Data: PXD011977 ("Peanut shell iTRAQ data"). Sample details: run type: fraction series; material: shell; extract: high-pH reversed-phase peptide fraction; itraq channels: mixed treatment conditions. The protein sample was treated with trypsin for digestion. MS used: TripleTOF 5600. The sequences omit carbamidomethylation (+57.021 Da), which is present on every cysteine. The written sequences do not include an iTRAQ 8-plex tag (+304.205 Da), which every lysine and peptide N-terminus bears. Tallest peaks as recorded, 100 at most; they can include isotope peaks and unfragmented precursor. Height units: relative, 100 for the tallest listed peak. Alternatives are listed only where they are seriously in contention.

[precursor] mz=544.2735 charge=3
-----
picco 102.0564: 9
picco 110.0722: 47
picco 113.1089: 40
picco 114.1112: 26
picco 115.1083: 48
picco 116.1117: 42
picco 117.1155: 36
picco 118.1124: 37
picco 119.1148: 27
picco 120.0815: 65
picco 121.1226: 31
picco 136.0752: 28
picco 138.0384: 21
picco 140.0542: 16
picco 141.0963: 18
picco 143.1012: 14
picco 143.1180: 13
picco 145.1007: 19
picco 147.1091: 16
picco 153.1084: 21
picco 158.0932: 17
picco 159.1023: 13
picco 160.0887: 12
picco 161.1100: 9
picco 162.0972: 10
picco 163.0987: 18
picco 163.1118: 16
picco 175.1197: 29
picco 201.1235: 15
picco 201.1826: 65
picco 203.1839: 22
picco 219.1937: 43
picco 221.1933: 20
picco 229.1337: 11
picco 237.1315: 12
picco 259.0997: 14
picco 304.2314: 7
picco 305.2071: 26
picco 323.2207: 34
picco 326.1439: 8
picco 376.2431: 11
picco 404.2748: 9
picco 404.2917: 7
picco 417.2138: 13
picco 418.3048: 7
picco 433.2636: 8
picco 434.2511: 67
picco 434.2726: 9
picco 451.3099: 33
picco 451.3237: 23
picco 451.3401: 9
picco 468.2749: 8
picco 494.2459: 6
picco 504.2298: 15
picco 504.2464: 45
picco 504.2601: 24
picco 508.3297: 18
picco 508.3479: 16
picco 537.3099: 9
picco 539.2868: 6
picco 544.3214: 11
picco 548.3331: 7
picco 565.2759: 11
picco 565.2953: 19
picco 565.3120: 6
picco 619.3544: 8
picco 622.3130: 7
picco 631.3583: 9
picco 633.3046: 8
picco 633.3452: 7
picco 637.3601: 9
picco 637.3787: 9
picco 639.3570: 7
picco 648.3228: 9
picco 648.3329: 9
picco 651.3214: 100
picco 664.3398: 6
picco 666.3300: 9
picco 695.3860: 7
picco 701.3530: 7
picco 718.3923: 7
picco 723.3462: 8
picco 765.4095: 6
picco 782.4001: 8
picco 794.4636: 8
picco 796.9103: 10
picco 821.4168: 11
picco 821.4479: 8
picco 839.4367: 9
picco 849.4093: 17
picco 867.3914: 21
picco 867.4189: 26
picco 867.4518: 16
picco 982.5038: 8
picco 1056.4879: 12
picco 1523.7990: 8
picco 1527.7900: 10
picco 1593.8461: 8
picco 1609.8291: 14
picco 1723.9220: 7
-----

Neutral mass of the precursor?
1629.799 Da = 3 × (m/z − 1.00728).

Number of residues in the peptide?
13 amino acid residues.

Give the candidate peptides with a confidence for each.
EMTGSGIFSGNAR (99%)

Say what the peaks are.
113.1089 tag reporter, 114.1112 tag reporter, 115.1083 tag reporter, 116.1117 tag reporter, 117.1155 tag reporter, 118.1124 tag reporter, 119.1148 tag reporter, 121.1226 tag reporter, 158.0932 y_1-17, 175.1197 y_1, 229.1337 y_2-17, 417.2138 y_4, 434.2511 b_1, 504.2464 y_5, 537.3099 a_2, 565.2953 b_2, 633.3046 y_6-18, 648.3329 b_3-18, 651.3214 y_6, 666.3300 b_3, 821.4168 y_8, 849.4093 b_6-18, 867.4189 b_6

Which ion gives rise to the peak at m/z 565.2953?
Ion: b_2. m/z: 565.2953. Corresponds to the first 2 residues (EM), charge 1+.

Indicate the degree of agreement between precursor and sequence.
Compared with the calculated m/z (544.2769), the error amounts to -6.2 ppm.

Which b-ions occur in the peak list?
b1, b2, b3 and b6.